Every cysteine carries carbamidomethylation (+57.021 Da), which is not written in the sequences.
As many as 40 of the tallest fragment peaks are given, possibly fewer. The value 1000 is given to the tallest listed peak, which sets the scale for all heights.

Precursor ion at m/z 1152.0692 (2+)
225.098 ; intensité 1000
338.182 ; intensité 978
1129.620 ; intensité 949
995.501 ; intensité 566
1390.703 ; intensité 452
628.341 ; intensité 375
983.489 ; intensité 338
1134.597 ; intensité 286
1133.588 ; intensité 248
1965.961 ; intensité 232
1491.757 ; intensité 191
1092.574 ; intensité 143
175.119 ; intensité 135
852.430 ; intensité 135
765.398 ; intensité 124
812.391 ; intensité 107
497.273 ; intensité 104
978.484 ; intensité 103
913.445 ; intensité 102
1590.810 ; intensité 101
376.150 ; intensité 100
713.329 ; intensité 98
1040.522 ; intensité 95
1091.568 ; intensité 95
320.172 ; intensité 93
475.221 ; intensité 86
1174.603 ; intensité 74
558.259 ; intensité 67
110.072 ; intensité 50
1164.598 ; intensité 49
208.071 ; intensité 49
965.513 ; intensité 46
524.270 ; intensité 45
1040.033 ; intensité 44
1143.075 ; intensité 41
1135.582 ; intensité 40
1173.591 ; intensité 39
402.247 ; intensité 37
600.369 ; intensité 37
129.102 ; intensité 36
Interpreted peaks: 175.119 is y(1) | 402.247 is y(3) | 628.341 is y(5) | 765.398 is y(6) | 852.430 is y(7) | 965.513 is y(8) | 1164.598 is y(10) | 1390.703 is y(12) | 1491.757 is y(13) | 1590.810 is y(14) | 1965.961 is y(17) | 983.489 is y(17)^2+ | 1040.033 is y(18)^2+ | 225.098 is b(2) | 338.182 is b(3) | 713.329 is b(6) | 812.391 is b(7) | 913.445 is b(8) | 320.172 is b(3)-H2O | 1143.075 is precursor-H2O^2+ | 376.150 is int PYD | 475.221 is int PYDV | 110.072 is imm H
Candidate peptides:
1. SHLPYDVTPEQALSHPEVQR (confidence 99%)
Chemical formula: C101H155N29O33 | Monoisotopic mass: 2302.1342 Da | Bond coverage: 12 of 19 | Order not fixed by the main ion series: S1-H2, P4-D6, P9-E10, Q11-A12, P16-E17, V18-Q19

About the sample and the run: Sample organism: Homo sapiens. The sample: run type: fraction series; strain: HCCLM3; material: cells; health: hepatocellular carcinoma; method: Q Exactive, data-dependent LC-MS/MS. Precursor fragmentation: HCD.